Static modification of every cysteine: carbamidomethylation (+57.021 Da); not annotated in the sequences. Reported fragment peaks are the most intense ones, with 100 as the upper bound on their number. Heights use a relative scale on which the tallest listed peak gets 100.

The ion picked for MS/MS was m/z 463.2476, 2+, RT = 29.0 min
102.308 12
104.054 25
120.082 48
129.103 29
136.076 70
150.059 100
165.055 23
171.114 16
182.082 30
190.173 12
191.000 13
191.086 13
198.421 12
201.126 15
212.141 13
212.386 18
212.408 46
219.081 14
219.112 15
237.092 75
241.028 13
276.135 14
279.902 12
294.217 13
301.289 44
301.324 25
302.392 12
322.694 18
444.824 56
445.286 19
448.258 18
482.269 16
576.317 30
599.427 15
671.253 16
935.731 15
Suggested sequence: KTAFQISM
Probability: 0.98
Close rivals: none
Calculated monoisotopic mass: 924.4739 Da; Precursor mass error: +7.3 ppm; Cleavages seen: 4 of 7; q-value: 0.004; Source protein: Cartilage intermediate layer protein 1 (CILP, O75339); Position in protein: 871-878
Explained peaks: 150.059 -> y1; 237.092 -> y2; 120.082 -> imm(F); 576.317 -> b5; 104.054 -> imm(M); 448.258 -> b4; 219.081 -> y2-18; 212.141 -> b2-18

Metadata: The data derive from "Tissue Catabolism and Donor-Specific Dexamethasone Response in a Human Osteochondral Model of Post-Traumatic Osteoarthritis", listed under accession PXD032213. Species: Homo sapiens. Experimental condition: material: explant culture medium; clinical group: normal (Collins grade 0-1); treatment: no treatment; time: pooled medium days 3-21; medium: low-glucose phenol red-free DMEM. The protease here was trypsin. Setup: Q Exactive HF-X, HCD.